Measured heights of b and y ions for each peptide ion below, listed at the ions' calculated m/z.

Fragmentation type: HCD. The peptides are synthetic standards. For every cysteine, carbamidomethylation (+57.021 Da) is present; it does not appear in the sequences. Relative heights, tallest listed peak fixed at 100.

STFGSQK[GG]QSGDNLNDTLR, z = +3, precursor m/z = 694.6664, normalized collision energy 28
175.119, int 13 (y1);
189.087, int 37 (b2);
288.203, int 7 (y2);
336.155, int 2 (b3);
389.251, int 22 (y3);
393.177, int 6 (b4);
423.227, int 2 (y7²⁺);
480.209, int 3 (b5);
489.736, int 3 (b8²⁺);
504.278, int 25 (y4);
533.252, int 2 (b9²⁺);
552.768, int 5 (y10²⁺);
608.267, int 8 (b6);
616.797, int 5 (y11²⁺);
618.321, int 100 (y5);
676.297, int 3 (b12²⁺);
731.405, int 34 (y6);
732.839, int 2 (b13²⁺);
737.866, int 27 (y12²⁺);
801.895, int 8 (y13²⁺);
845.448, int 48 (y7);
850.405, int 9 (b7);
873.922, int 54 (y15²⁺);
947.456, int 65 (y16²⁺);
960.474, int 19 (y8);
978.464, int 5 (b8);
1017.496, int 38 (y9);
1065.496, int 3 (b9);
1104.528, int 63 (y10);
1232.587, int 19 (y11);
1237.544, int 2 (b11);
1474.724, int 4 (y12)

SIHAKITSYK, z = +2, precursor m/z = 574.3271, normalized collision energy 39
147.113, int 71 (y1);
201.123, int 8 (b2);
269.161, int 2 (b5²⁺);
310.176, int 42 (y2);
338.182, int 90 (b3);
397.208, int 32 (y3);
409.219, int 32 (b4);
474.269, int 100 (y8²⁺);
498.256, int 52 (y4);
530.811, int 6 (y9²⁺);
537.314, int 14 (b5);
611.340, int 37 (y5);
650.398, int 12 (b6);
739.435, int 54 (y6);
751.446, int 6 (b7);
810.472, int 84 (y7);
838.478, int 4 (b8);
947.531, int 33 (y8);
1001.541, int 3 (b9)

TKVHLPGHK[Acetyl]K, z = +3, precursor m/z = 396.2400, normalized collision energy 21
147.113, int 16 (y1);
227.642, int 3 (y3²⁺);
230.150, int 9 (b2);
233.642, int 5 (b4²⁺);
290.184, int 29 (b5²⁺);
304.679, int 100 (y5²⁺);
317.218, int 8 (y2);
329.218, int 3 (b3);
338.711, int 3 (b6²⁺);
361.221, int 11 (y6²⁺);
367.221, int 2 (b7²⁺);
429.751, int 12 (y7²⁺);
435.751, int 1 (b8²⁺);
454.277, int 5 (y3);
466.277, int 34 (b4);
479.285, int 52 (y8²⁺);
511.299, int 11 (y4);
520.804, int 7 (b9²⁺);
543.333, int 12 (y9²⁺);
579.361, int 23 (b5);
608.352, int 66 (y5);
721.436, int 7 (y6)